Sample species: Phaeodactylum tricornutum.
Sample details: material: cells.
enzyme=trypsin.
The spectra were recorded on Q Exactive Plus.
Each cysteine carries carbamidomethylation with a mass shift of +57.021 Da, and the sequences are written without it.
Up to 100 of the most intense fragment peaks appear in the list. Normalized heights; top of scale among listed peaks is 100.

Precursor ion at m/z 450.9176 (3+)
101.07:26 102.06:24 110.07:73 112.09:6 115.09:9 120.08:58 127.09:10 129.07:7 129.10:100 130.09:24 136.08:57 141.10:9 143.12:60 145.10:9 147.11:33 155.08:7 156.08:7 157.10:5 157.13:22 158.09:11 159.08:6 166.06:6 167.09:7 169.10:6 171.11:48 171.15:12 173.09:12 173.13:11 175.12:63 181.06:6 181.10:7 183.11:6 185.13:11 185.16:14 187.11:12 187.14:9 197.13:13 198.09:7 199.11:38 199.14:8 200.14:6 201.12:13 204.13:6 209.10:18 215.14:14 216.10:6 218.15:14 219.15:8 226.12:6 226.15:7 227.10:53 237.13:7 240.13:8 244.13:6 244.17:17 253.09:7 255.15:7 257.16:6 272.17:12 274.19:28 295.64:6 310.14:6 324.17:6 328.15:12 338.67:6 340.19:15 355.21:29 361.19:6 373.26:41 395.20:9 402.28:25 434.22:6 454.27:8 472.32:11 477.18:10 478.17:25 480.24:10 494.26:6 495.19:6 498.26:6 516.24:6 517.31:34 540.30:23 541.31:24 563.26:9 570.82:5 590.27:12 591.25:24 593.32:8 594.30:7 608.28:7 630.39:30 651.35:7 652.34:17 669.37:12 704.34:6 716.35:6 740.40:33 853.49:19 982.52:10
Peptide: VATPEIAQSVHAK
Estimated probability: 99%
Close rivals: none
Monoisotopic mass: 1349.7303 Da | Cleavages seen: 11 of 12 | Protein: Triosephosphate isomerase (PHATRDRAFT_50738, B7FT67) | Residues: 215-227 | Residues whose order the peaks leave open: V1-A2
Fragment assignments:
| m/z | ion |
|---|---|
| 147.11 | y1 |
| 218.15 | y2 |
| 355.21 | y3 |
| 454.27 | y4 |
| 541.31 | y5 |
| 669.37 | y6 |
| 740.40 | y7 |
| 853.49 | y8 |
| 982.52 | y9 |
| 540.30 | y10^2 |
| 171.11 | b2 |
| 498.26 | b5 |
| 129.10 | y1-H2O |
| 130.09 | y1-NH3 |
| 200.14 | y2-H2O |
| 201.12 | y2-NH3 |
| 652.34 | y6-NH3 |
| 480.24 | b5-H2O |
| 593.32 | b6-H2O |
| 594.30 | b12-NH3^2 |
| 143.12 | a2 |
| 244.17 | a3 |
| 310.14 | TPE-H2O internal |
| 324.17 | SVH internal |
| 328.15 | TPE internal |
| 340.19 | PEI internal |
| 395.20 | SVHA internal |
| 101.07 | imm Q |
| 102.06 | imm E |
| 110.07 | imm H |